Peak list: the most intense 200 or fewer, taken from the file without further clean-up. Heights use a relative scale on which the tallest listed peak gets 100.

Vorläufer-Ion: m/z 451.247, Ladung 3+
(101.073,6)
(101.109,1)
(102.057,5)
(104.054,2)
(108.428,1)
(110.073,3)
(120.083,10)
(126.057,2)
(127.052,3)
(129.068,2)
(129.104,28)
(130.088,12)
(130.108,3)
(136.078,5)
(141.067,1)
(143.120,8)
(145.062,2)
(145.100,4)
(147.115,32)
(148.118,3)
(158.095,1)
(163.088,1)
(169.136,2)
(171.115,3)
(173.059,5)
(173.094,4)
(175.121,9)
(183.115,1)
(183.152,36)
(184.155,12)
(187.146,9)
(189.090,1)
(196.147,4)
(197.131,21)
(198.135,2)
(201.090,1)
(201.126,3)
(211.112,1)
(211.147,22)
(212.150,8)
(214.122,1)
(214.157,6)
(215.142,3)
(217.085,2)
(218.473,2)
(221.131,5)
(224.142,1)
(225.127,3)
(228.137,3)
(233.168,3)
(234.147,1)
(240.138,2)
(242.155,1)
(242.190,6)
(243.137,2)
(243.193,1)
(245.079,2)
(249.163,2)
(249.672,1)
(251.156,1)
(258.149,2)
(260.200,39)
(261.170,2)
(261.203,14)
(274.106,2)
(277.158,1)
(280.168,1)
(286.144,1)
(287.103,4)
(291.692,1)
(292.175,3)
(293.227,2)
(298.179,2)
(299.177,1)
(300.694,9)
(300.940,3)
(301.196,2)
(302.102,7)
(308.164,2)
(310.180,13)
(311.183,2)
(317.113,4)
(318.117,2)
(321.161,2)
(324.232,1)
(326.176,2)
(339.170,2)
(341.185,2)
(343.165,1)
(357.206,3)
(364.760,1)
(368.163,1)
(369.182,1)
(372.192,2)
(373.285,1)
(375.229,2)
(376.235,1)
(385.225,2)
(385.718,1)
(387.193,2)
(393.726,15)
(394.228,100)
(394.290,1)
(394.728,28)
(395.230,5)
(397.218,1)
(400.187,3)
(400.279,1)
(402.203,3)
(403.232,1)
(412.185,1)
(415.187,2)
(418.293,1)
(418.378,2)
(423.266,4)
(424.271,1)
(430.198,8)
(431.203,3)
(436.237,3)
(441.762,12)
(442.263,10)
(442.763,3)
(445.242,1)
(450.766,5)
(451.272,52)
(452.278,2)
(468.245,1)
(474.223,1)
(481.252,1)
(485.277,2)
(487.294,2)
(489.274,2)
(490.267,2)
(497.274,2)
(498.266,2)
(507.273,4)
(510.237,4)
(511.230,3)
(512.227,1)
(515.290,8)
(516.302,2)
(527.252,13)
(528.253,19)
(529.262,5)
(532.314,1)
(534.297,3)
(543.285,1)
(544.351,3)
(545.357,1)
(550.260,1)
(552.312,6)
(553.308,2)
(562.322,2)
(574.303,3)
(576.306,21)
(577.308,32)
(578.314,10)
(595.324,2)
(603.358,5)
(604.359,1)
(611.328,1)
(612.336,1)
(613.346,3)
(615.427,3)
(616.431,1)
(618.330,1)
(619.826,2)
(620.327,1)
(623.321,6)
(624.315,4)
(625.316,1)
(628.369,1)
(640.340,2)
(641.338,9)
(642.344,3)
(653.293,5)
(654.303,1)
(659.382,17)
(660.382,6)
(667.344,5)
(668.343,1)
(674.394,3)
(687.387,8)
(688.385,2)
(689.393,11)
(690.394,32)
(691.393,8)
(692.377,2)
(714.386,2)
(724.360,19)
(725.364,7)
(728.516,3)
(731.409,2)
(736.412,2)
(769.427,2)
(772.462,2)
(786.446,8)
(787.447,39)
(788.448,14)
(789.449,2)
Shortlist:
1) LKESGLGDEIYK (prob. 0.45)
2) LKESGIGDEIYK (prob. 0.45)
Peak assignments, taking the likeliest candidate: 101.11 = immonium K, 102.06 = immonium E, 129.10 = y1-H2O, 130.09 = y1-NH3, 130.11 = y1-H2O isotope, 136.08 = immonium Y, 147.12 = y1, 148.12 = y1 isotope, 242.19 = b2, 243.19 = b2 isotope, 258.15 = b5 2+, 310.18 = y2, 311.18 = y2 isotope, 423.27 = y3, 424.27 = y3 isotope, 445.24 = parent-H2O 3+, 487.29 = a5, 497.27 = b5-H2O, 498.27 = b5-NH3, 515.29 = b5, 534.30 = y4-H2O, 552.31 = y4, 619.83 = y11 2+, 620.33 = y11 2+ isotope, 628.37 = b6, 667.34 = y5, 668.34 = y5 isotope, 724.36 = y6, 725.36 = y6 isotope
Likely co-fragmented peptide: IPISNDLK/2 at m/z 450.27, with 211.15 = b2, 260.20 = y2, 324.23 = b3, 375.23 = y3, 489.27 = y4, 576.31 = y5, 640.34 = b6, 689.39 = y6, 786.45 = y7

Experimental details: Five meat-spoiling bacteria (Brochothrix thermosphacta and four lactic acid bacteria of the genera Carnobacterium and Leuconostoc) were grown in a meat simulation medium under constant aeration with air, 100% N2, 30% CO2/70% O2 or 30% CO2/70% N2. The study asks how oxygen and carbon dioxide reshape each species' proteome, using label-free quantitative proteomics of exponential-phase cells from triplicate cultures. Experimental condition: material: bacterial cells; medium: meat simulation medium; time: exponential growth phase. Protease for the digest: trypsin. Recorded with HCD fragmentation (instrument: Q Exactive HF-X).